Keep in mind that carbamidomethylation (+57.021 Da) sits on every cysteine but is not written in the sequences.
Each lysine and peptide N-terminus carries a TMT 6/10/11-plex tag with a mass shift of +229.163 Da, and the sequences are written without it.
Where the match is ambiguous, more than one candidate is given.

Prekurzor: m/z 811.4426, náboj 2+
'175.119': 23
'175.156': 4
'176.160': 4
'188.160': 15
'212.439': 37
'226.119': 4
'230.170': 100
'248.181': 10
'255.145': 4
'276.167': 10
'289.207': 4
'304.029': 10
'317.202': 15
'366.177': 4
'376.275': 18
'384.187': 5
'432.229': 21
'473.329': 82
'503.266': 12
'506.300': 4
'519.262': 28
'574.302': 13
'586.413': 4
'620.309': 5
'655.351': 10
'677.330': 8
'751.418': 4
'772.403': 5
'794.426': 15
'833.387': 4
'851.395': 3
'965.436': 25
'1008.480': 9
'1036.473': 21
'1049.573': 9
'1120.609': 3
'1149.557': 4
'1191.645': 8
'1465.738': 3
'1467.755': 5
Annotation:
ion	m/z
y1 +K	376.275
y2 +P	473.329
y3 +L	586.413
b1 +S	317.202
b3 +SD	519.262
b4 +T	620.309
b5 +G	677.330
b7 +SS	851.395
b8 +N	965.436
b9 +A	1036.473
b10 +L	1149.557
b7-H2O	833.387
a1	289.207
a9	1008.480
whole tag	230.170
Rank 1: SSDTGSSNALPK - 98%
Modified residues: only the fixed ones
Chemical formula: C62[13C]8H118N16[15N]2O25
Matched intensity: 58%
Species: Mus musculus
Measured neutral mass: 1620.871 Da
Order taken from the database: S2-D3

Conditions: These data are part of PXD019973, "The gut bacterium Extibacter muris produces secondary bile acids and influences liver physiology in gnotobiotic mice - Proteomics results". The sample was prepared from Mus musculus. Recorded for this sample: material: liver. Proteolytic enzyme: trypsin. Analysis was carried out on Q Exactive HF.